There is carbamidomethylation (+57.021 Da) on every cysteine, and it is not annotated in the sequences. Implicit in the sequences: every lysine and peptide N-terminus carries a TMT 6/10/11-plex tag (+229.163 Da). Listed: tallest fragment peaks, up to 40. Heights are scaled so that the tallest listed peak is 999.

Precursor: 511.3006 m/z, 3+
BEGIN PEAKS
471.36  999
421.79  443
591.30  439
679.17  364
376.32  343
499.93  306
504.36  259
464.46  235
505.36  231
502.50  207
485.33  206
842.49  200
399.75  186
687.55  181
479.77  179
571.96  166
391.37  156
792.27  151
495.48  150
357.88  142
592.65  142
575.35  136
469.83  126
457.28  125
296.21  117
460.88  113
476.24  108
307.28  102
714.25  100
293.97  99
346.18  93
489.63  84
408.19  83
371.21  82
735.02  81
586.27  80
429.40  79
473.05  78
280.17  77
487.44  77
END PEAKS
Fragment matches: y1 at 376.32, y2 at 504.36, y3 at 591.30, y3²⁺ at 296.21, y4²⁺ at 346.18, b2 at 473.05, b3 at 586.27, b4 at 714.25, b4²⁺ at 357.88, b5 at 842.49, b5²⁺ at 421.79, b6²⁺ at 471.36, y2-NH3 at 487.44
Match: ENIQQVSQK
Confidence: firm, 99%
Other possibilities: nothing close
Molecular formula: C60[13C]8H116N16[15N]2O21 | Monoisotopic mass: 1530.8772 Da | Share of listed intensity explained: 45% | Bond coverage: 7 of 8 | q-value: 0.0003 | Protein match: Oxidation resistance protein 1 (OXR1, Q8N573) | Location: 520-528 | Protein's organism: Homo sapiens | Observed mass: 1530.880 Da | Residues the ladder does not order: E1-N2

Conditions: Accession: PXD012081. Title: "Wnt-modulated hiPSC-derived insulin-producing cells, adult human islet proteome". This one is from Homo sapiens. Conditions of this sample: run type: fraction series; material: hiPSC-derived pancreatic endocrine cells and adult pancreatic islets (mixed in TMT pool); extract: basic pH reversed-phase peptide fraction. The protease here was trypsin. Measured on Orbitrap Fusion (CID). The fragment scans are low resolution (about ±0.5 m/z).